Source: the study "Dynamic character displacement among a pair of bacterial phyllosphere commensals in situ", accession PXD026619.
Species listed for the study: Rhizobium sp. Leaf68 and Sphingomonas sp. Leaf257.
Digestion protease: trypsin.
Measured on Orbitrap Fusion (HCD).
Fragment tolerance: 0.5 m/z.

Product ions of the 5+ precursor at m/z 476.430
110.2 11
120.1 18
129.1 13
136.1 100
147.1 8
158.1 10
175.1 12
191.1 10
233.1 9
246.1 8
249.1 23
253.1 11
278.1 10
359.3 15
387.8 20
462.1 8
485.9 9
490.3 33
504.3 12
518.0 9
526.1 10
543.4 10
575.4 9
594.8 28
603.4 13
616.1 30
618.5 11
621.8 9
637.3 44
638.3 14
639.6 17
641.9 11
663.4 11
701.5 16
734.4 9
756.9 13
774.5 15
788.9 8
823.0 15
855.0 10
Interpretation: LYNAAHDQGMKDM[+15.9949]LHFMIAR
Probability correct: 95%
Could also be: LYNAAHDQGM[+15.9949]KDMLHFMIAR - 5%
The site of the modification is ambiguous.
Intensity explained: 63%; Backbone bonds with an ion: 13 of 19; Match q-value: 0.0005; Precursor neutral mass: 2377.114 Da
Interpreted peaks, assuming the first: 110.2 -> immonium H | 120.1 -> immonium F | 136.1 -> immonium Y | 175.1 -> y1 | 246.1 -> y2 | 249.1 -> a2 | 359.3 -> y3 | 387.8 -> y6²⁺ | 462.1 -> b4 | 485.9 -> b9²⁺ | 490.3 -> y4 | 518.0 -> y8²⁺ | 616.1 -> y15³⁺ | 637.3 -> y5 | 638.3 -> y5 isotope | 639.6 -> y10²⁺ | 701.5 -> y18³⁺ | 774.5 -> y6 | 855.0 -> y14²⁺